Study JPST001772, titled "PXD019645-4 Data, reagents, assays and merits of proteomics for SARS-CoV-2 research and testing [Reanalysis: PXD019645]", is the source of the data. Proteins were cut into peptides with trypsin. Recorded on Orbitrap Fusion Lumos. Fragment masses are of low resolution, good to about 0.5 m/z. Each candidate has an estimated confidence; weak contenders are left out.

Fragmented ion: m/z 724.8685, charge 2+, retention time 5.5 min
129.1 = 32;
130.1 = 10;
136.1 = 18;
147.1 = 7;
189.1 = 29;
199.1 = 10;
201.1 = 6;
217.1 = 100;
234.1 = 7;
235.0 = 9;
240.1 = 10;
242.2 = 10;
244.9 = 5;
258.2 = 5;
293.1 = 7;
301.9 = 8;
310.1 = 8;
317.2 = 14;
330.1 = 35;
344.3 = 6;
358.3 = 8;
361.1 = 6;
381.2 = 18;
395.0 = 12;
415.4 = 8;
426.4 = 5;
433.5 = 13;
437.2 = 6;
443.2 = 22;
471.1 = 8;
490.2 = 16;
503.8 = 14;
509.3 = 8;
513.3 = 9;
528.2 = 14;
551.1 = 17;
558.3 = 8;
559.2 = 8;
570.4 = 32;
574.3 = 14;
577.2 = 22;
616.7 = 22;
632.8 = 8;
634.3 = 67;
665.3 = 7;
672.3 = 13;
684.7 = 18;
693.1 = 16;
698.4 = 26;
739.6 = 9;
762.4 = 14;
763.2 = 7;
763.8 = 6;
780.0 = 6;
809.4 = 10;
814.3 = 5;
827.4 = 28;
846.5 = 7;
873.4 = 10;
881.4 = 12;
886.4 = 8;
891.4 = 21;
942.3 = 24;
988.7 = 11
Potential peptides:
* SEIIDEKGPVM(+15.99)SK, near certain, 99%
Modified residues: oxidation on M11 | Calculated monoisotopic mass: 1447.7228 Da | Bond coverage: 10 of 12 | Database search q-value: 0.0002 | Neutral mass: 1447.722 Da
Assignments: 129.1 y1-H2O; 147.1 y1; 189.1 a2; 199.1 b2-H2O; 217.1 b2; 234.1 y2; 301.9 a3; 330.1 b3; 381.2 y3; 415.4 a4; 443.2 b4; 503.8 y9++; 558.3 b5; 577.2 y5; 634.3 y6; 762.4 y7; 763.2 y7 isotope; 873.4 y8-H2O; 891.4 y8